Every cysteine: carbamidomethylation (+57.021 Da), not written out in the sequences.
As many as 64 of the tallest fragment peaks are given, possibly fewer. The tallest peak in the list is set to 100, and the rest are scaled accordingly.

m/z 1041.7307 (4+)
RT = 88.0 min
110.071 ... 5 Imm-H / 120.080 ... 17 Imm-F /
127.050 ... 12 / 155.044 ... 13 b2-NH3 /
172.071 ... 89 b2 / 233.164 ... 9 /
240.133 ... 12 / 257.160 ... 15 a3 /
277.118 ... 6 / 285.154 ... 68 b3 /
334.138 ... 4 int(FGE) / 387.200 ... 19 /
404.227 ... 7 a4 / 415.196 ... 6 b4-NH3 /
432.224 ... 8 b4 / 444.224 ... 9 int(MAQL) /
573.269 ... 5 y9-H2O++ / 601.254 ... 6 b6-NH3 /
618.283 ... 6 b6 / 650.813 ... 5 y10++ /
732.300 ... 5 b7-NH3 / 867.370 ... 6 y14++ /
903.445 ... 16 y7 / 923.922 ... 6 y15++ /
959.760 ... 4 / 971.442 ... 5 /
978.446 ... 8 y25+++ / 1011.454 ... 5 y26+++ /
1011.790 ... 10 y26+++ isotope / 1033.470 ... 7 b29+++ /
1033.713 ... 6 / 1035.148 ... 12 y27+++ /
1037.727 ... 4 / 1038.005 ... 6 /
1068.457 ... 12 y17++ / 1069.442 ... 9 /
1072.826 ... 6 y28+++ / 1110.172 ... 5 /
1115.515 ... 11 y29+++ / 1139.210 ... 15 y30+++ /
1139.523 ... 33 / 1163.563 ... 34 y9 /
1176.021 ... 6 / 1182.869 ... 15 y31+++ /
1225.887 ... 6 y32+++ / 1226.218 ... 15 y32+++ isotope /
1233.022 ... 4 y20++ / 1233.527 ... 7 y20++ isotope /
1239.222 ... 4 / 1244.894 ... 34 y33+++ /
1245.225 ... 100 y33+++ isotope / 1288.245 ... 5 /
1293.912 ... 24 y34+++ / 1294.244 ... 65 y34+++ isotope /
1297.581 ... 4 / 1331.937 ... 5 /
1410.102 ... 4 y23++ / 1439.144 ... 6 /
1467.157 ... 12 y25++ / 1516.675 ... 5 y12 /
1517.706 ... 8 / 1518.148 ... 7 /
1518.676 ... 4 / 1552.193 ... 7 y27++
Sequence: GNLFGEMAQLAVGGPEKDTICELCGESHPYPVTYHMR
Confidence in the match: very high, 99%
Modified residues: only the fixed ones; Chemical formula: C180H275N49O57S4; Monoisotopic mass: 4162.9009 Da; Error: -1.7 ppm; Matched intensity: 80%; Bonds covered: 21 of 36; Protein match: E3 ubiquitin-protein ligase MYCBP2 (MYCBP2, O75592); Protein's organism: Homo sapiens; Stretches of unproven order: G1-N2, P15-K17, D18-I20, C21-E22, C24-G25, E26-S27, P31-R37

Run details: Source species: Homo sapiens. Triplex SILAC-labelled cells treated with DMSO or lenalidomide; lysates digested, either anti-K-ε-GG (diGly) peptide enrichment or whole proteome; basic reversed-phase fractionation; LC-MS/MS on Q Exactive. Conditions of this sample: extract: whole proteome; method: triplex SILAC (light/medium/heavy), basic reversed-phase fractionation, Q Exactive; silac mix: light lenalidomide 1 uM, medium lenalidomide 10 uM, heavy DMSO; fraction: 18. Digest: trypsin. Precursors were fragmented using HCD.